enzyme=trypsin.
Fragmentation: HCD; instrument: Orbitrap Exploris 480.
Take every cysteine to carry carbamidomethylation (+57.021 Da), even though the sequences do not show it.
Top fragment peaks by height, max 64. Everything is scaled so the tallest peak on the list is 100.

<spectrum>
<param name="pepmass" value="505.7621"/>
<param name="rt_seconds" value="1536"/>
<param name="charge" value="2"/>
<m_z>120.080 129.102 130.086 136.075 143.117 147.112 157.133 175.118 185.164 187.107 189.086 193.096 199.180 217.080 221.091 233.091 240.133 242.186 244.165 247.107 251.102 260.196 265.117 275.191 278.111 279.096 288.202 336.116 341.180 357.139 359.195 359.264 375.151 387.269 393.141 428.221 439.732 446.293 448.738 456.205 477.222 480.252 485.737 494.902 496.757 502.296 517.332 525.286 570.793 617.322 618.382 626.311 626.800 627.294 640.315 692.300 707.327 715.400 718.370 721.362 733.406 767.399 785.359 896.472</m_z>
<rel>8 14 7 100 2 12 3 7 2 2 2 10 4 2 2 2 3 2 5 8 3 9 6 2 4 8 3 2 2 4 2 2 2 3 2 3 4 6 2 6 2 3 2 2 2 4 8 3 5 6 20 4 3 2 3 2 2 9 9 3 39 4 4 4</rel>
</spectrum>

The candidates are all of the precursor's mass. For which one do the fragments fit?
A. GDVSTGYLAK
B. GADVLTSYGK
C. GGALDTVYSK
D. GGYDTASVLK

Option D. Tally of matched b and y ions: 1 for A, 1 for B, 3 for C and 11 for D.

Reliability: secure, 99%
Annotated peaks: 136.075 = imm Y | 733.406 = y7 | 618.382 = y6 | 129.102 = y1-H2O | 147.112 = y1 | 193.096 = internal GY-CO | 260.196 = y2 | 715.400 = y7-H2O | 517.332 = y5 | 279.096 = internal YD | 130.086 = y1-NH3 | 446.293 = y4 | 896.472 = y8 | 278.111 = b3 | 439.732 = y8-H2O++ | 251.102 = internal YD-CO | 359.264 = y3 | 217.080 = internal DT | 448.738 = y8++ | 496.757 = p-H2O++ | 393.141 = b4 | 187.107 = internal SV | 221.091 = internal GY | 242.186 = y2-H2O | 189.086 = internal DT-CO | 336.116 = internal GYD | 375.151 = internal DTAS